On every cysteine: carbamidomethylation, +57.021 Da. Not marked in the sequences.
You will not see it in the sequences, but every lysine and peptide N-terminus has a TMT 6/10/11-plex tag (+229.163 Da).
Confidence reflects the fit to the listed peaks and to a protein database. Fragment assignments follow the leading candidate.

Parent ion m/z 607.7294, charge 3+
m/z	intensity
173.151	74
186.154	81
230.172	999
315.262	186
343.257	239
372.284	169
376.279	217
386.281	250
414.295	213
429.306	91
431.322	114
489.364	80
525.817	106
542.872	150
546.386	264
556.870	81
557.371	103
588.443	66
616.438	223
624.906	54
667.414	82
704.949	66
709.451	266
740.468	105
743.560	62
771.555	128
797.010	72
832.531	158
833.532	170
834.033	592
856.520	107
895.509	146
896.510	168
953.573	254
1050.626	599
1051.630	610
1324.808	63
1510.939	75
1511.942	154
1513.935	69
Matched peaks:
y1 +K: 376.28
y2 +L: 489.36
y3 +G: 546.39
y4 +Y: 709.45
y5 +F: 856.52
y6 +P: 953.57
y7 +P: 1050.63
y7++: 525.82
b1 +I: 343.26
b2 +A: 414.30
b3 +K: 771.56
b3++: 386.28
b6++ +PPF: 556.87
a1: 315.26
a3: 743.56
intact tag: 230.17
b6++ iso1: 557.37
y7 iso1: 1051.63
Best match: IAKPPFYGLK, probability 99%
Modified residues: only the fixed ones
Chemical formula: C81[13C]12H148N15[15N]3O18
Calculated mass: 1820.1533 Da
Cleavages seen: 9 of 9
Species: Desulfitobacterium hafniense
Observed mass: 1820.166 Da
Residues the ladder does not order: none

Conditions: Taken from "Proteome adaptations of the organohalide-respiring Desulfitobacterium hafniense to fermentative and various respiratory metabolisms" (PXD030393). The sample was obtained from Desulfitobacterium hafniense DCB-2. Sample details: strain: DCB-2; material: cells; extract: OFF-Gel peptide fraction; fraction: 12. The digest was prepared with trypsin. For these measurements the instrument was Orbitrap Fusion Lumos and fragmentation was done by HCD.